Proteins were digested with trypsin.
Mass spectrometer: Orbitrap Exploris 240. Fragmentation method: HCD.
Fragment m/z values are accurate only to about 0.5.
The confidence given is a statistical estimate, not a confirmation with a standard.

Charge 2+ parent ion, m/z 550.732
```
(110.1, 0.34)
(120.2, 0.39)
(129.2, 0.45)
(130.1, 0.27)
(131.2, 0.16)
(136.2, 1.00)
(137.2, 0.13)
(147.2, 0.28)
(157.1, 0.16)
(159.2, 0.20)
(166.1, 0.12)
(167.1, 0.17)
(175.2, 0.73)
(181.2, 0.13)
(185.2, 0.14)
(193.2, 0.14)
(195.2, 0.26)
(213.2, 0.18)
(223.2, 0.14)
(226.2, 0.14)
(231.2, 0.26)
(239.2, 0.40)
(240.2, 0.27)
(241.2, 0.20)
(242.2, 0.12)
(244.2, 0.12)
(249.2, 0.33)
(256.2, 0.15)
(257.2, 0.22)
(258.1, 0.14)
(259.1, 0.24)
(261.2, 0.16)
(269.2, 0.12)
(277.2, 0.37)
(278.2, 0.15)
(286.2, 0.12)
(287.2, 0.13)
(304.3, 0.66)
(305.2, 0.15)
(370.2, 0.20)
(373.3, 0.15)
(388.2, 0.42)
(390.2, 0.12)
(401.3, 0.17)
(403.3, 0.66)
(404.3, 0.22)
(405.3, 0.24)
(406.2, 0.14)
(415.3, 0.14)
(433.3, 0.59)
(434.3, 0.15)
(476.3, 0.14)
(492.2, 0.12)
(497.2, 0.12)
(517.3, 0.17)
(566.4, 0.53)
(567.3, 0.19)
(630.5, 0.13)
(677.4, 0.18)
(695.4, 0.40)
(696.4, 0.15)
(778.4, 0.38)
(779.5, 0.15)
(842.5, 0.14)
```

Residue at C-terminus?
R, arginine.

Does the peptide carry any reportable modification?
Yes; oxidation on M3.

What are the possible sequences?
EEM[+15.9949]EYVER
Probability correct: 99%
Also possible: none close

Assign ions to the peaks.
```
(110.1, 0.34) none
(120.2, 0.39) none
(129.2, 0.45) none
(130.1, 0.27) none
(131.2, 0.16) none
(136.2, 1.00) imm. Y
(137.2, 0.13) none
(147.2, 0.28) none
(157.1, 0.16) y1-18
(159.2, 0.20) none
(166.1, 0.12) none
(167.1, 0.17) none
(175.2, 0.73) y1
(181.2, 0.13) none
(185.2, 0.14) none
(193.2, 0.14) none
(195.2, 0.26) none
(213.2, 0.18) none
(223.2, 0.14) none
(226.2, 0.14) none
(231.2, 0.26) a2
(239.2, 0.40) none
(240.2, 0.27) none
(241.2, 0.20) none
(242.2, 0.12) none
(244.2, 0.12) none
(249.2, 0.33) none
(256.2, 0.15) none
(257.2, 0.22) none
(258.1, 0.14) none
(259.1, 0.24) b2
(261.2, 0.16) none
(269.2, 0.12) none
(277.2, 0.37) none
(278.2, 0.15) none
(286.2, 0.12) y2-18
(287.2, 0.13) y2-17
(304.3, 0.66) y2
(305.2, 0.15) none
(370.2, 0.20) none
(373.3, 0.15) none
(388.2, 0.42) b3-18
(390.2, 0.12) none
(401.3, 0.17) none
(403.3, 0.66) y3
(404.3, 0.22) y3 M+1
(405.3, 0.24) none
(406.2, 0.14) b3
(415.3, 0.14) none
(433.3, 0.59) none
(434.3, 0.15) none
(476.3, 0.14) none
(492.2, 0.12) none
(497.2, 0.12) none
(517.3, 0.17) b4-18
(566.4, 0.53) y4
(567.3, 0.19) y4 M+1
(630.5, 0.13) none
(677.4, 0.18) none
(695.4, 0.40) y5
(696.4, 0.15) y5 M+1
(778.4, 0.38) none
(779.5, 0.15) none
(842.5, 0.14) y6
```

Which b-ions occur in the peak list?
b2 and b3.